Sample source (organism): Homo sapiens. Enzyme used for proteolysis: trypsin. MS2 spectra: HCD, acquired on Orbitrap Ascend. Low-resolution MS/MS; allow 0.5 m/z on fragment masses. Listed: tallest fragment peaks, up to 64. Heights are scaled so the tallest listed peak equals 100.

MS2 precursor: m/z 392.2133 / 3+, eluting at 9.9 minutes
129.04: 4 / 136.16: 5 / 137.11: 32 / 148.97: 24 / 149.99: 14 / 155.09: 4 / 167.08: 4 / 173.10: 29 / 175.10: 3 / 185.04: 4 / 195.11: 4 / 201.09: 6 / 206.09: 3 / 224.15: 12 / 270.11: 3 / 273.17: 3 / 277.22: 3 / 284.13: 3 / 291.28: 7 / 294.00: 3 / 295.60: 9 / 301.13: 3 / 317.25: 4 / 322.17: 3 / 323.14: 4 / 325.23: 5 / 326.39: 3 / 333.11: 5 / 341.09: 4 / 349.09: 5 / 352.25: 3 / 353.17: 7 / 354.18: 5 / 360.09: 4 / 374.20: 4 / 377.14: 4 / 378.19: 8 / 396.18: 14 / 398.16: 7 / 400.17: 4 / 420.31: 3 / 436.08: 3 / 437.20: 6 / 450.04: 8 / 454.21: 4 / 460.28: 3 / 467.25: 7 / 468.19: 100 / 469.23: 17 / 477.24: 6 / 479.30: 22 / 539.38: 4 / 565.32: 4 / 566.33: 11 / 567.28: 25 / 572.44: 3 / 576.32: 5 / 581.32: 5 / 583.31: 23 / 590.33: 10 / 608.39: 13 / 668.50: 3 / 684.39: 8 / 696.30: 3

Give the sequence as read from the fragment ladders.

From precursor m/z 392.2133 and charge 3+, the neutral mass comes to 1173.618 Da.

In the y series, reading runs from the C-terminus and begins at water plus a proton (19.018):
y? 155.09: +136.07 = an unassigned stretch
y? 291.28: +136.19 = an unassigned stretch
y? 378.19: +86.91 = S
y? 479.30: +101.11 = T
y? 608.39: +129.09 = E
Mass difference, last y ion to MH+: 566.24 = an unassigned stretch

b ladder (N-terminus first), start = proton (1.007):
b? 224.15: +223.14 = an unassigned stretch
b? 353.17: +129.02 = E
b? 468.19: +115.02 = D
b? 567.28: +99.09 = V
b? 696.30: +129.02 = E

These singly charged ions give only part of the sequence: [223.14]EDVETS[136.19][136.07].

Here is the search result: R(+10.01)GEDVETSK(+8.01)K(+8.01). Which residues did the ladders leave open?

Gap 223.14 -> R(+10.01)G (223.131)
Gap 136.19 -> K(+8.01) (136.109)
Gap 136.07 -> K(+8.01) (136.109)
Whole peptide: calculated 1173.620 Da, measured 1173.618.

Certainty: confident, 99%
Fragment assignments:
468.19	b4+
137.11	y1-H2O+
567.28	b5+
479.30	y4+
469.23	b4+ M+1
608.39	y5+
224.15	b2+
590.33	y5-H2O+
378.19	y3+
291.28	y2+
353.17	b3+
325.23	a3+
155.09	y1+
284.13	b5++
696.30	b6+
206.09	b2-H2O+